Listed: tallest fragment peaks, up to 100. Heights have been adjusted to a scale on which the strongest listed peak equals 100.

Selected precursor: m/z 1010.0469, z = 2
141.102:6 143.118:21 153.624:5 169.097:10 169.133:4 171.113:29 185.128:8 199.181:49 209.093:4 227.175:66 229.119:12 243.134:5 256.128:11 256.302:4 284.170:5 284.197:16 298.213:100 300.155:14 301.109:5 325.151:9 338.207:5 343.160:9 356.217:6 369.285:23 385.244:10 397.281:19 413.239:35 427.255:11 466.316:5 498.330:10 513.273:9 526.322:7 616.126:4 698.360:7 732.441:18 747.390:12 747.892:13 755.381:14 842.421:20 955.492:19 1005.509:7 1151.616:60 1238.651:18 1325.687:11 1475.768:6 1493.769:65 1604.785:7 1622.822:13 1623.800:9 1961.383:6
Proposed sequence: IIAVEPASSPVLSGGQTGAHK
Posterior probability: 0.99
PTMs: none; Monoisotopic mass: 2018.0797 Da; Error: -0.2 ppm; Intensity explained: 86%; Bond coverage: 13 of 20; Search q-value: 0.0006; Neutral mass: 2018.079 Da
Identified fragments:
284.170,y2
513.273,y5
698.360,y7
755.381,y8
842.421,y9
955.492,y10
1151.616,y12
1238.651,y13
1325.687,y14
1493.769,y16
747.390,y16^2
1622.822,y17
227.175,b2
298.213,b3
397.281,b4
526.322,b5
1475.768,y16-H2O
1604.785,y17-H2O
199.181,a2
369.285,a4
498.330,a5
141.102,internal PA-CO
143.118,internal AV-CO
169.097,internal PA
171.113,internal AV
185.128,internal IA
229.119,internal VE
256.128,internal PAS
284.197,internal IAV
300.155,internal AVE
343.160,internal PASS
413.239,internal IAVE
747.892,y16^2 M+1

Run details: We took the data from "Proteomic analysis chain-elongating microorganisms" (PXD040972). The sample: organism: Clostridium kluyveri-dominated enrichment culture; material: cell pellet; medium: mineral medium. Digestion enzyme: trypsin. The mass spectrometer used was Q Exactive, with HCD as the fragmentation method.